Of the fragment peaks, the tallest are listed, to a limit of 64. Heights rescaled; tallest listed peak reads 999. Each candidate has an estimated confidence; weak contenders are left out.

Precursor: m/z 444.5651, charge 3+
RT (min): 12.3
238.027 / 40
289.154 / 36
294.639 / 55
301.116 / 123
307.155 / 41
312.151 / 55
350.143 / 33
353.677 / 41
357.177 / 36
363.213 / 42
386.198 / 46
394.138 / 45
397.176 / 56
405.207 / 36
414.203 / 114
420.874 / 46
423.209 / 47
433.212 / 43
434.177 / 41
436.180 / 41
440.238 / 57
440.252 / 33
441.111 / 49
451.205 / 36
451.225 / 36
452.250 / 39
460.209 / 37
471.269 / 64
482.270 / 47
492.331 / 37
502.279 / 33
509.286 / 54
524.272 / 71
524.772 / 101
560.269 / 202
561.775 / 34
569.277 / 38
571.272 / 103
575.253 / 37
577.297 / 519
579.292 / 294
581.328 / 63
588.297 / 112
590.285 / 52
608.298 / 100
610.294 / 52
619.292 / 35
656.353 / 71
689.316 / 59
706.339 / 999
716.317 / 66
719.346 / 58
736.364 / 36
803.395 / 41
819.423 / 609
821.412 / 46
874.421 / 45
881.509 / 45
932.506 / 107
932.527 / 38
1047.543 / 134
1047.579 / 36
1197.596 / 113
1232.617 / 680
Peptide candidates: {"VGQDLIEHQHR": 0.99}
Molecular formula: C56H90N20O18 | Error: -0.5 ppm | Explained intensity: 66% | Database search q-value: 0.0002
Annotated peaks:
706.34 y5
1232.62 y10
819.42 y6
577.30 y4
579.29 b10++
560.27 y4-NH3
1047.54 y8
301.12 int. GQD
414.20 int. GQDL
588.30 y9++
932.51 y7
608.30 y10-NH3++
524.27 y8++
689.32 y5-NH3
440.24 y3
423.21 y3-NH3
353.68 y5++
289.15 y4++
357.18 int. QDL

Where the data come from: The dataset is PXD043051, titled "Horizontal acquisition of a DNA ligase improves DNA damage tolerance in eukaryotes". The biological material was derived from Adineta vaga. The peptides come from proteins digested with trypsin. Instrument: timsTOF Pro.